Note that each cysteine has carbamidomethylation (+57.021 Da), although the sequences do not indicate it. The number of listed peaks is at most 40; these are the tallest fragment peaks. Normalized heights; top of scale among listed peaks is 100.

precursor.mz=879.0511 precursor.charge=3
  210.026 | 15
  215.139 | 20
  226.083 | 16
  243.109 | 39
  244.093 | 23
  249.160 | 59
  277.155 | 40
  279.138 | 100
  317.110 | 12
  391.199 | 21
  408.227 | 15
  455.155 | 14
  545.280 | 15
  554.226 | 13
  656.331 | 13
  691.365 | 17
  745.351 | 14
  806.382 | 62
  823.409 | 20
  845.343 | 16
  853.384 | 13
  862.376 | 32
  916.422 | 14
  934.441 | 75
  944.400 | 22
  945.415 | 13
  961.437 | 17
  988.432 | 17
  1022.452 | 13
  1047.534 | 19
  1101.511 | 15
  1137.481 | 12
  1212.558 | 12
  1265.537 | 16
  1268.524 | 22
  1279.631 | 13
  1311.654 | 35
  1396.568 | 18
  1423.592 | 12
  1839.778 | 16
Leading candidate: YLNQGGNDVMDTDPHGGLTQDQIM(ox)
Assignment confidence: highly likely, 90%
Other possibilities: none found
Modifications: oxidation on M24
Intensity explained: 41%
Cleavages seen: 6 of 23
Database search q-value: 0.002
Matched peaks: 215.139 is y2-CH4SO | 243.109 is internal QGG | 249.160 is a2 | 277.155 is b2 | 279.138 is y2 | 391.199 is b3 | 845.343 is b8-NH3 | 862.376 is b8 | 944.400 is b9-NH3 | 961.437 is b9 | 1212.558 is y11 | 1423.592 is b13
Probably co-isolated: DNSMPLIENPDQTER (2+, m/z 879.91): 317.110 is b3 | 745.351 is y6 | 988.432 is y8 | 1311.654 is y11

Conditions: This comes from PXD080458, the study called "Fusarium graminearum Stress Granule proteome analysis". Sample species: Fusarium graminearum. Stress granule-enriched fraction separated by SDS-PAGE; bands excised and trypsin digested; EASY-nLC-1000 with PepMap C18, 90 min gradient; Q Exactive, positive mode, data-dependent top-10 HCD. Experimental condition: extract: stress granule-enriched fraction. The digesting enzyme was trypsin. The instrument was Q Exactive.